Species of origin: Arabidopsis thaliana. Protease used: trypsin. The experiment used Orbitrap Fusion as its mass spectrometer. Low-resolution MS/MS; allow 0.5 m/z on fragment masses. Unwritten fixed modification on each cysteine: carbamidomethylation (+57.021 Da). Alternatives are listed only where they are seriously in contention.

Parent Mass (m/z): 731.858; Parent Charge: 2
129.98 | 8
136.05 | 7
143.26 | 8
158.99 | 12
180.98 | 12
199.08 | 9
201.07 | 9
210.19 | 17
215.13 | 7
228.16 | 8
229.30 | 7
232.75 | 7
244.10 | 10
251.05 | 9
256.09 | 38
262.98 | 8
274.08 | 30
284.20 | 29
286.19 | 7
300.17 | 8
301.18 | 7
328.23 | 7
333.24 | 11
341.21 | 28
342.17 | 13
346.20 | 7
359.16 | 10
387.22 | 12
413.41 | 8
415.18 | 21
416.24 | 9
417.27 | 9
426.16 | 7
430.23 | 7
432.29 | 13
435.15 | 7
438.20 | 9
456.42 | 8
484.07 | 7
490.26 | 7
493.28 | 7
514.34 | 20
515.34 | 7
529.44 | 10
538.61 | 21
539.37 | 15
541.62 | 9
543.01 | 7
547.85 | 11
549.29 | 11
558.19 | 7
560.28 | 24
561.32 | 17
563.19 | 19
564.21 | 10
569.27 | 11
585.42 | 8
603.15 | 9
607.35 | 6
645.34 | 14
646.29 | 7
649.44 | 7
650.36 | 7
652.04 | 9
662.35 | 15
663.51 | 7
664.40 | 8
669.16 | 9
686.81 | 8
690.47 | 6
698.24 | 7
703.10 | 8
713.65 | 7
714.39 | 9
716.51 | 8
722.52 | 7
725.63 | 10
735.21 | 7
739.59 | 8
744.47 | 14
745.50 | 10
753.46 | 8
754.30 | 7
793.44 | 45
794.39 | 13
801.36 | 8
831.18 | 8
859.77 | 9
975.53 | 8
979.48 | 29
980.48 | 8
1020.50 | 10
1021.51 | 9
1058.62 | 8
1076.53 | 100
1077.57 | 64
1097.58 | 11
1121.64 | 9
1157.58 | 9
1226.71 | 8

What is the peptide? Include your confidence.
ESGIPWMVMVGEK, 99%

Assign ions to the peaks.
{"333.24": "y3+", "432.29": "y4+", "563.19": "y5+", "662.35": "y6+", "793.44": "y7+", "979.48": "y8+", "490.26": "y8++", "1076.53": "y9+", "274.08": "b3+", "387.22": "b4+", "801.36": "b7+", "415.18": "y4-NH3+", "645.34": "y6-NH3+", "199.08": "b2-H2O+", "256.09": "b3-H2O+", "359.16": "a4+", "158.99": "immonium W", "646.29": "y6-NH3+ 13C", "663.51": "y6+ 13C", "794.39": "y7+ 13C", "980.48": "y8+ 13C", "1077.57": "y9+ 13C"}

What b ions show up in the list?
b3, b4 and b7.

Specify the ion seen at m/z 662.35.
m/z 662.35 is due to y6+, that is, the last 6 residues (VMVGEK), charge 1+.